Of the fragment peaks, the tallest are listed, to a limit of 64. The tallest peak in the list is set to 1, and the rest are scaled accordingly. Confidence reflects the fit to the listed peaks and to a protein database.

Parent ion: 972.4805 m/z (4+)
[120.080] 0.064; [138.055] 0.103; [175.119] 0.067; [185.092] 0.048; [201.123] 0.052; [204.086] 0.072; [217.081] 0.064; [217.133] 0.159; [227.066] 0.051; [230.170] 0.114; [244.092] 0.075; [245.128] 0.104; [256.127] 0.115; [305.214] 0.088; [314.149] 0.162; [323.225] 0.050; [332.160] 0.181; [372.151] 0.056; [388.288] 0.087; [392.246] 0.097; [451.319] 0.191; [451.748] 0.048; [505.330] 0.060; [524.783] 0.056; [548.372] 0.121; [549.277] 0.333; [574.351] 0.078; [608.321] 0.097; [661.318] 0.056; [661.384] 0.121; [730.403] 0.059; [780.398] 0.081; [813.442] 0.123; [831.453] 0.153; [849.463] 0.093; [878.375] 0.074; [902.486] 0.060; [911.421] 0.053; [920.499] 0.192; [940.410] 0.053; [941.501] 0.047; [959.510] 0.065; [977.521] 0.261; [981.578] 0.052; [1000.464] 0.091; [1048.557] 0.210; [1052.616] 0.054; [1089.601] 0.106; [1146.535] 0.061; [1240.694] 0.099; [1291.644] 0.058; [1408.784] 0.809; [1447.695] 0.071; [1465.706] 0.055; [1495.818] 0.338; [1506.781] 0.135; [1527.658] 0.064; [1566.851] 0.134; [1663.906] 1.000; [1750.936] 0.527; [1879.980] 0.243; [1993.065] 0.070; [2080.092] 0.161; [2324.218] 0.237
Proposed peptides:
* (+304.21)-SLSSSTC(+47.98)GAQDSSPFSLESPASPASTAK(+304.21)PNYR: 90%
Modified residues: a TMTpro tag on the N-terminus, trioxidation on C7 and a TMTpro tag on K28; Formula: C151[13C]14H262N40[15N]4O61S; Monoisotopic mass: 3885.8824 Da; Precursor mass error: +2.7 ppm; Bonds covered: 17 of 31; Species: Mus musculus; Neutral mass: 3885.893 Da; Order not shown by the fragments: S3-A9, Q10-S13, P14-F15, P23-A24, S25-T26, P29-Y31
Assignments: y1 = 175.119, y4 = 549.277, y5 = 981.578, y6 = 1052.616, y8 = 1240.694, y10 = 1408.784, y11 = 1495.818, y12 = 1566.851, y13 = 1663.906, y14 = 1750.936, y15 = 1879.980, y16 = 1993.065, y17 = 2080.092, y19 = 2324.218, b1 = 392.246, b2 = 505.330, b9 = 1146.535, b3-H2O = 574.351, b4-H2O = 661.384, b6-H2O = 849.463, b7-H2O = 1000.464, internal-SP = 185.092, internal-LS = 201.123, internal-ES = 217.081, internal-PF-CO = 217.133, internal-QD = 244.092, internal-PF = 245.128, internal-SPA = 256.127, internal-SPF-H2O = 314.149, internal-SPF = 332.160, internal-GAQD = 372.151, internal-PFSLES = 661.318, imm. F = 120.080, cleaved tag = 305.214

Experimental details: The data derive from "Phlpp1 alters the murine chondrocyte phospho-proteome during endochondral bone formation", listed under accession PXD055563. The sample originates from Mus musculus. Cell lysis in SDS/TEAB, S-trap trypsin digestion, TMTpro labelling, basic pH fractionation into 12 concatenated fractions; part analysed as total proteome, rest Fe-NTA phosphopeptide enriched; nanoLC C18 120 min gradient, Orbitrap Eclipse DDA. Conditions of this sample: material: chondrocytes; extract: phosphopeptide enriched (Fe-NTA); fraction: 11. Proteolytic enzyme: trypsin.